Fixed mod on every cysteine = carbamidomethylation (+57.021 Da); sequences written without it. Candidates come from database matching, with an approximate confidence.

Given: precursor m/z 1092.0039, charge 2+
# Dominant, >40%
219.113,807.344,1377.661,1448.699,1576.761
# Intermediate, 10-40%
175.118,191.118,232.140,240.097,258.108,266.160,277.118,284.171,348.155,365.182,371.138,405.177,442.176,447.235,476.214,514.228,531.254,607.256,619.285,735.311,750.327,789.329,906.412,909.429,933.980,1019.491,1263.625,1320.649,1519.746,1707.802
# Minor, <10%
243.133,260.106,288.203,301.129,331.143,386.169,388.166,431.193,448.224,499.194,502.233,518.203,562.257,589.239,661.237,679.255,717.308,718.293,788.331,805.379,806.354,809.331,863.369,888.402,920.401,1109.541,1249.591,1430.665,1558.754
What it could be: {"AFEQMGAAGGPFLVGMGDYHK": 0.99}
Molecular formula: C98H143N25O28S2; Calculated monoisotopic mass: 2181.9976 Da; Mass error: -2.0 ppm; Share of listed intensity explained: 83%; Bond coverage: 17 of 20
Fragment assignments:
  807.344 y7
  1377.661 y13
  1576.761 y16
  1448.699 y14
  219.113 b2
  1263.625 y11
  906.412 y8
  191.118 a2
  258.108 internal EQ
  1320.649 y12
  476.214 b4
  619.285 y5
  240.097 internal EQ-H2O
  348.155 b3
  1707.802 y17
  447.235 y3
  405.177 internal FEQ
  284.171 y2
  1519.746 y15
  1019.491 y9
  277.118 internal FE
  750.327 y6
  607.256 b5
  735.311 b7
  909.429 y18-H2O²⁺
  789.329 b8-NH3
  266.160 y2-H2O
  260.106 internal QM
  1430.665 y14-H2O
  301.129 internal YH
  806.354 b8
  589.239 b5-H2O
  888.402 y8-H2O
  1558.754 y16-H2O
  788.331 b8-H2O
  562.257 y4
  920.401 b10
  718.293 b7-NH3
  717.308 b7-H2O
  388.166 internal QMGA
  863.369 b9
  331.143 internal MGAA

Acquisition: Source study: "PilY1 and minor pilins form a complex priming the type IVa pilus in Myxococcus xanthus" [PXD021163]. This sample is of Myxococcus xanthus DK 1622 origin. Proteins were proteolysed with trypsin. Instrument for these spectra: Q Exactive.